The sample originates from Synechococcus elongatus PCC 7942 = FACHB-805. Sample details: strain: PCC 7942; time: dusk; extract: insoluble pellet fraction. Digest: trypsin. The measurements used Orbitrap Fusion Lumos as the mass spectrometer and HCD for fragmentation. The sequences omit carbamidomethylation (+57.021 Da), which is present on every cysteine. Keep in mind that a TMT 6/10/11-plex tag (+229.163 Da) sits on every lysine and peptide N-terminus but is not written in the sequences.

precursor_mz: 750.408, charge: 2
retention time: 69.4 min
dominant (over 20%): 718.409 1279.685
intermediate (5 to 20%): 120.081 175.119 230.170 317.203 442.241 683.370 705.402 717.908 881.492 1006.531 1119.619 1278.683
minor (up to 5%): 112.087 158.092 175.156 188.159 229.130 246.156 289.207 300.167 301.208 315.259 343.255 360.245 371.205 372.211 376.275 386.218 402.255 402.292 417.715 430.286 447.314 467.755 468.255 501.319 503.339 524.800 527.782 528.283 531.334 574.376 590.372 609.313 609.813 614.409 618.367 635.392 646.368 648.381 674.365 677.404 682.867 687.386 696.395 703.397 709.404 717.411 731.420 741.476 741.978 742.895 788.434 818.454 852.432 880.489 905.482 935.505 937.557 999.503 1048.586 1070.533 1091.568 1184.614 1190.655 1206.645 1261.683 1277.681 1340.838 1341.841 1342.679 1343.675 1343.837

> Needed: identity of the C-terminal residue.
Arginine, symbol R.

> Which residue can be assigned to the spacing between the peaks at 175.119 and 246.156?
The residue matching the gap of 71.037 is alanine (A), residue mass 71.037.

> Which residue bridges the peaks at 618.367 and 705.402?
Gap of 87.035 observed, consistent with residue mass 87.032 for serine (S).

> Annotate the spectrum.
175.119 y1+ +R, 246.156 y2+ +A, 501.319 y5+ +LAA, 648.381 y6+ +F, 1070.533 y10+, 317.203 b1+ +S, 430.286 b2+ +L, 531.334 b3+ +T, 618.367 b4+ +S, 705.402 b5+ +S, 852.432 b6+ +M(ox), 999.503 b7+ +F, 158.092 y1-NH3+, 229.130 y2-NH3+, 300.167 y3-NH3+, 371.205 y4-NH3+, 731.420 y7-CH4SO+, 818.454 y8-CH4SO+, 905.482 y9-CH4SO+, 1006.531 y10-CH4SO+, 1119.619 y11-CH4SO+, 687.386 b5-H2O+, 788.434 b6-CH4SO+, 935.505 b7-CH4SO+, 1048.586 b8-CH4SO+, 1190.655 b10-CH4SO+, 289.207 a1+, 402.292 a2+, 503.339 a3+, 590.372 a4+, 677.404 a5+, 718.409 prec-CH4SO++, 112.087 imm. R-NH3, 120.081 imm. F, 230.170 whole tag

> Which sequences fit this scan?
SLTSSM(ox)FLAAAR
ID confidence: 0.99
Other contenders: none close

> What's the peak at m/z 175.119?
The signal at m/z 175.119 corresponds to y1+, namely the last residue (R), charge 1+.

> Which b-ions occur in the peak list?
b1, b2, b3, b4, b5, b6 and b7.

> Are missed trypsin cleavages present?
No, none.

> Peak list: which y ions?
y1, y2, y5, y6 and y10.